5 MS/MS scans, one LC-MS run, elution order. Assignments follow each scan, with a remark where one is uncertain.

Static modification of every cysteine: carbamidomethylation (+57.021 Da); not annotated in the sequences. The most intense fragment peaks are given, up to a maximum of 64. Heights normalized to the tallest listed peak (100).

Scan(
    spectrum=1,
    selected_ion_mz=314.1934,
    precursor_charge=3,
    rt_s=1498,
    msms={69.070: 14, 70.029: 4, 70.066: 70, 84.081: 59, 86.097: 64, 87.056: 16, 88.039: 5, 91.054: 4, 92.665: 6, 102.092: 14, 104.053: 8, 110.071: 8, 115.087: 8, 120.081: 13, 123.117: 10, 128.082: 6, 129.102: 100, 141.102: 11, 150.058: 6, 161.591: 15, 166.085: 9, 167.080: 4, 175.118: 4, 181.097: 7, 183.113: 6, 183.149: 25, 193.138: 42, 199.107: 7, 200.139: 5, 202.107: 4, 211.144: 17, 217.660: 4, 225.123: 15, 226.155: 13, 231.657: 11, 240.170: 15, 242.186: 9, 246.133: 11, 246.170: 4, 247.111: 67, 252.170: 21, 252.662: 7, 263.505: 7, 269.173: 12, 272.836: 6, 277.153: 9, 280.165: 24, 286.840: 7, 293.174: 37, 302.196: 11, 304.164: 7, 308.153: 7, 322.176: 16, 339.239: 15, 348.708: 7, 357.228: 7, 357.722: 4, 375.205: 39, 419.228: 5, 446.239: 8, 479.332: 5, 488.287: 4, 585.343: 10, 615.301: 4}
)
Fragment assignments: 150.058 is y1+ +M, 247.111 is y2+ +P, 375.205 is y3+ +K, 488.287 is y4+ +I, 585.343 is y5+ +P, 293.174 is y5++, 348.708 is y6-NH3++, 87.056 is a1+, 200.139 is a2+, 339.239 is LKP internal, 70.066 is immonium P, 84.081 is immonium K-NH3, 86.097 is immonium L/I, 104.053 is immonium M
Candidate sequences:
1. NLKPIKPM - 0.99

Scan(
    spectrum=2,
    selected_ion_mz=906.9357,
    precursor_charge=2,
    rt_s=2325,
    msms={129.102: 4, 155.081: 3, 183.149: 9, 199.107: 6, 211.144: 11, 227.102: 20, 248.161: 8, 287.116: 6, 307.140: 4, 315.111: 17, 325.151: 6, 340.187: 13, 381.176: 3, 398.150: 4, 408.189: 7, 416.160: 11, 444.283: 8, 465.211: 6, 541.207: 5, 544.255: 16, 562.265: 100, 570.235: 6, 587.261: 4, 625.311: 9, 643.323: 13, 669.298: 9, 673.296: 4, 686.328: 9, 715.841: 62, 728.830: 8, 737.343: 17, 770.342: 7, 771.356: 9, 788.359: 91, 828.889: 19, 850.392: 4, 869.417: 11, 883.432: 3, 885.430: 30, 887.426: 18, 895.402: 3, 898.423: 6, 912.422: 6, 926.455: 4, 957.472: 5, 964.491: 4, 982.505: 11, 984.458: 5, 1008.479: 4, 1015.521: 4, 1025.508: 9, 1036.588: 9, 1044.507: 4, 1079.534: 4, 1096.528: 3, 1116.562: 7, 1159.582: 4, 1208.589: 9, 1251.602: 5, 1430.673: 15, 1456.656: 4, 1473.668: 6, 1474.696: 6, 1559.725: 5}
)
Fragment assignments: 248.161 is y2+ +TK, 408.189 is y3+ +C, 465.211 is y4+ +G, 562.265 is y5+ +P, 788.359 is y7+ +PE, 887.426 is y8+ +V, 1015.521 is y9+ +K, 1116.562 is y10+ +T, 1430.673 is y13+ +PGC, 715.841 is y13++, 1559.725 is y14+ +E, 828.889 is y15++ +P, 1025.508 is b9+, 1251.602 is b11+ +PE, 544.255 is y5-H2O+, 673.296 is y6-H2O+, 770.342 is y7-H2O+, 869.417 is y8-H2O+, 771.356 is y14-H2O++, 1008.479 is b9-NH3+, 129.102 is a1+, 898.423 is precursor-NH3++, 155.081 is PG internal, 199.107 is PE-CO internal, 227.102 is PE internal, 315.111 is PGC internal, 381.176 is PEPG internal, 416.160 is PGCT internal, 541.207 is PEPGC internal, 643.323 is PGCTKV internal
Candidate sequences:
1. [+43.0058]-IPEPGCTKVPEPGCTK - 0.50
2. IPEPGCTK[+43.0058]VPEPGCTK - 0.05

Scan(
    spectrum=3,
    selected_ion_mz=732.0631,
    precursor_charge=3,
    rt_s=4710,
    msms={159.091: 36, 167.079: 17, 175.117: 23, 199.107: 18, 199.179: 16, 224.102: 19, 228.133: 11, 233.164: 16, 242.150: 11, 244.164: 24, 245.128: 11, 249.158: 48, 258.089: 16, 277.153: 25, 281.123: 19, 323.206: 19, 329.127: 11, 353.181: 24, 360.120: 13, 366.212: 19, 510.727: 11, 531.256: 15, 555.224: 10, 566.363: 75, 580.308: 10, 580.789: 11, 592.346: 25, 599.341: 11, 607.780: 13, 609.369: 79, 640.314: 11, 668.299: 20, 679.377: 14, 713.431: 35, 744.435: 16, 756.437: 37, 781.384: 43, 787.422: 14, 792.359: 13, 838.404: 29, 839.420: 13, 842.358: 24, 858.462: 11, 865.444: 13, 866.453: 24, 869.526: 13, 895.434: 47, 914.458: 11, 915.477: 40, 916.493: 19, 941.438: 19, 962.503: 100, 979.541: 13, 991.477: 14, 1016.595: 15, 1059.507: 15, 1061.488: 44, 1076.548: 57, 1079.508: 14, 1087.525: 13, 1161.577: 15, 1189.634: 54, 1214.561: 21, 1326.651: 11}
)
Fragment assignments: 244.164 is y2+ +PK, 609.369 is y5+ +PPK[+43.0058], 756.437 is y6+ +F, 869.526 is y7+ +L, 1016.595 is y8+ +F, 258.089 is b2+ +CP, 329.127 is b3+ +A, 555.224 is b5+ +PE, 668.299 is b6+ +L, 781.384 is b7+ +L, 838.404 is b8+ +G, 895.434 is b9+ +G, 1079.508 is b11+ +PS, 592.346 is y5-NH3+, 1061.488 is b11-H2O+, 640.314 is a6+, 228.133 is LGG internal, 366.212 is PPK[+43.0058] internal
Candidate sequences:
1. CPAPELLGGPSVFLFPPK[+43.0058]PK - 0.90

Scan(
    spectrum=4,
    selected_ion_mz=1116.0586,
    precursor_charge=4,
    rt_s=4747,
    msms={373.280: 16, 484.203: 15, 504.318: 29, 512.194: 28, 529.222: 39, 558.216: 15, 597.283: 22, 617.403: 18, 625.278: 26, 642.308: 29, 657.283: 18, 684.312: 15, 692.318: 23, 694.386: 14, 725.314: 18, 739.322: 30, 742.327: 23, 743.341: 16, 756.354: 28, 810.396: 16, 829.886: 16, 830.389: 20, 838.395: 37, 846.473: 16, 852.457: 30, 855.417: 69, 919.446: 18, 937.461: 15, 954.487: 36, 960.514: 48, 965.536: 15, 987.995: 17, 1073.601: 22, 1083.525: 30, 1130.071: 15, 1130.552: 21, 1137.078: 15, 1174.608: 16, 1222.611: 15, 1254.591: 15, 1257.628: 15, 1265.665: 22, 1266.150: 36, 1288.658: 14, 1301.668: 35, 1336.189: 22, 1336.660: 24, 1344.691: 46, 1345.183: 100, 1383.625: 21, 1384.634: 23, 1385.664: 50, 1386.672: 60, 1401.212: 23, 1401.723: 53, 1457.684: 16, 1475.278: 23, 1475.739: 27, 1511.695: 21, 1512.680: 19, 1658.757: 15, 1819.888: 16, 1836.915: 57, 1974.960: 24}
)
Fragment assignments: 373.280 is y3+ +LIK, 504.318 is y4+ +M, 617.403 is y5+ +I, 846.473 is y7+ +ND, 960.514 is y8+ +N, 1073.601 is y9+ +L, 1836.915 is y16+, 1475.739 is y26++, 529.222 is b5+, 642.308 is b6+ +I, 756.354 is b7+ +N, 855.417 is b8+ +V, 954.487 is b9+ +V, 1083.525 is b10+ +E, 1254.591 is b12+ +GN, 1383.625 is b13+ +E, 1511.695 is b14+ +Q, 1658.757 is b15+ +F, 1819.888 is y16-NH3+, 1336.660 is y24-H2O++, 512.194 is b5-NH3+, 625.278 is b6-NH3+, 739.322 is b7-NH3+, 838.395 is b8-NH3+, 937.461 is b9-NH3+, 1384.634 is b13+ 13C
Candidate sequences:
1. LGEDNINVVEGNEQFIS[+27.9949]ASKSIVH[+15.9949]PSYNSNTLNNDIMLIK - 0.35
2. LGEDNINVVEGNEQFIS[+27.9949]ASKSIVHP[+15.9949]SYNSNTLNNDIMLIK - 0.05

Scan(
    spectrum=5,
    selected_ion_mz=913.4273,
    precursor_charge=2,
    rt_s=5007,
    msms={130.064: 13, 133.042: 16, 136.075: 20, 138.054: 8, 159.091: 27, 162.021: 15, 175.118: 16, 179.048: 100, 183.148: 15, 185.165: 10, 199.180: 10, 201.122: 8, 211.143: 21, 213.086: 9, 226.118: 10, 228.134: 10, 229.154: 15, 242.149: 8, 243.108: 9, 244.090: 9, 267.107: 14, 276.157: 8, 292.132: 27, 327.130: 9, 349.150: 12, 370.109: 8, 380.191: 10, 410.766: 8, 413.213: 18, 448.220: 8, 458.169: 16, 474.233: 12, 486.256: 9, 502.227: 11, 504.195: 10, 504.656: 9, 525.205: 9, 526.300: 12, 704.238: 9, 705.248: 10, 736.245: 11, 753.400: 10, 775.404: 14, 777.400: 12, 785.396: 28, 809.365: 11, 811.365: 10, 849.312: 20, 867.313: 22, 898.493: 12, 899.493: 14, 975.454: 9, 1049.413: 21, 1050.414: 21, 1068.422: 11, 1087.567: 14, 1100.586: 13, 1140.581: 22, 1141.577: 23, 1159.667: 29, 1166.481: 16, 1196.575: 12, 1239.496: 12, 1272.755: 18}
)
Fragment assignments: 179.048 is y1+ +C, 292.132 is y2+ +L, 349.150 is y3+ +G, 448.220 is y4+ +V, 775.404 is y7+ +DLV, 504.195 is b5+, 1166.481 is b11+, 849.312 is b8-H2O+, 133.042 is immonium C(cam)
Candidate sequences:
1. SGETEDTFIADLVVGLC - 0.90

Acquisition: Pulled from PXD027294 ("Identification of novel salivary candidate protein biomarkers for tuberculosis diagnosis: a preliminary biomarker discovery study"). Organism of origin: Homo sapiens. Sample details: material: saliva. The protease used was trypsin. Mass spectrometer: Q Exactive. Fragmentation method: HCD.